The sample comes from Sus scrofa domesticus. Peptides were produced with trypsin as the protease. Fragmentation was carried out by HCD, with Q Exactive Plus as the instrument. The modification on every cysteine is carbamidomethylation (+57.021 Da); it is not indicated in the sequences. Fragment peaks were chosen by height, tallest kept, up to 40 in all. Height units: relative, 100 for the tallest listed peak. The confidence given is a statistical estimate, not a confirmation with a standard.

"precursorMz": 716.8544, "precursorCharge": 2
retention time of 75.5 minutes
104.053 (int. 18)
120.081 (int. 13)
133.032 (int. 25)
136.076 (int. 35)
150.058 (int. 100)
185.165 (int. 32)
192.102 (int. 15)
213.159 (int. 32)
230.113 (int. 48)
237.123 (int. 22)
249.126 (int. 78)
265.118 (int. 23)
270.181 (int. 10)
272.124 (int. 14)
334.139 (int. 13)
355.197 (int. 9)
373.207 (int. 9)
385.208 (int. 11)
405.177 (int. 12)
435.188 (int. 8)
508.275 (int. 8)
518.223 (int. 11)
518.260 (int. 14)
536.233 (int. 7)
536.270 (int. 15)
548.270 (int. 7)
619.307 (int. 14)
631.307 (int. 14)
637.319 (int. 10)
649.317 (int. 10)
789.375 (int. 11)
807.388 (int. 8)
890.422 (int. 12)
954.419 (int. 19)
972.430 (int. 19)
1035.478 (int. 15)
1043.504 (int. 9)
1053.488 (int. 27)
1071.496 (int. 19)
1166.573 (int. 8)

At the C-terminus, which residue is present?
M, methionine.

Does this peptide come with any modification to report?
Modifications to report: none.

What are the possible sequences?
{"YTSALTYDGVLVM": "99%"}

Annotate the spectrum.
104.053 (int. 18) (Imm-M)
120.081 (int. 13) (?)
133.032 (int. 25) (?)
136.076 (int. 35) (Imm-Y)
150.058 (int. 100) (y1)
185.165 (int. 32) (VL-CO internal)
192.102 (int. 15) (?)
213.159 (int. 32) (VL internal)
230.113 (int. 48) (?)
237.123 (int. 22) (a2)
249.126 (int. 78) (y2)
265.118 (int. 23) (b2)
270.181 (int. 10) (GVL internal)
272.124 (int. 14) (DGV internal)
334.139 (int. 13) (b3-H2O)
355.197 (int. 9) (?)
373.207 (int. 9) (TSAL internal)
385.208 (int. 11) (DGVL internal)
405.177 (int. 12) (b4-H2O)
435.188 (int. 8) (YDGV internal)
508.275 (int. 8) (a5)
518.223 (int. 11) (?)
518.260 (int. 14) (b5-H2O)
536.233 (int. 7) (?)
536.270 (int. 15) (b5)
548.270 (int. 7) (?)
619.307 (int. 14) (b6-H2O)
631.307 (int. 14) (?)
637.319 (int. 10) (b6)
649.317 (int. 10) (?)
789.375 (int. 11) (?)
807.388 (int. 8) (?)
890.422 (int. 12) (?)
954.419 (int. 19) (b9-H2O)
972.430 (int. 19) (b9)
1035.478 (int. 15) (?)
1043.504 (int. 9) (a10)
1053.488 (int. 27) (b10-H2O)
1071.496 (int. 19) (b10)
1166.573 (int. 8) (b11-H2O)